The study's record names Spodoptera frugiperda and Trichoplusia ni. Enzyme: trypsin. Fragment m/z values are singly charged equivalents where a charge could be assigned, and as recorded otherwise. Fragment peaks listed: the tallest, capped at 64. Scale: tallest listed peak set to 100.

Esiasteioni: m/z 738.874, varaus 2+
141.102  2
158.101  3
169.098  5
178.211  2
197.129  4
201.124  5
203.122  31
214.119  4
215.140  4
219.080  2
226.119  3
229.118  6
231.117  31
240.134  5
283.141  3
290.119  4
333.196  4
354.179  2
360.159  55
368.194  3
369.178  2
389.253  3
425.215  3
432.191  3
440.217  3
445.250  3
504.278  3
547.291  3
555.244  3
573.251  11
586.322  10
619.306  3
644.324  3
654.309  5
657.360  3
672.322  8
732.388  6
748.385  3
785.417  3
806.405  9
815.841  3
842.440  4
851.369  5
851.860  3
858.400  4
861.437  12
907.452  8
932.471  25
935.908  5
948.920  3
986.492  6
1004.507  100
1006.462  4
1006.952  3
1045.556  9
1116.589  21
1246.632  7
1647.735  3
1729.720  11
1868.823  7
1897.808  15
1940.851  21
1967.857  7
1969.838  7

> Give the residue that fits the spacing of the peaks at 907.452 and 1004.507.
The spacing of 97.055 matches proline (P), whose residue mass is 97.053.

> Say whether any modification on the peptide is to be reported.
None to report.

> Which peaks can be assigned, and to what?
1004.51 (y9), 360.16 (b3), 231.12 (b2), 203.12 (a2), 573.25 (internal PTGTTD), 806.41 (y7), 907.45 (y8), 1246.63 (y11), 986.49 (y9-H2O), 229.12 (internal VE), 201.12 (internal VE-CO), 333.20 (y2), 547.29 (y4)

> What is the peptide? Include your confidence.
MVEIPTGTTDVWK
How sure: 99%

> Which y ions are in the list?
y2, y4, y7, y8, y9 and y11.

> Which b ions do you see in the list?
b2 and b3.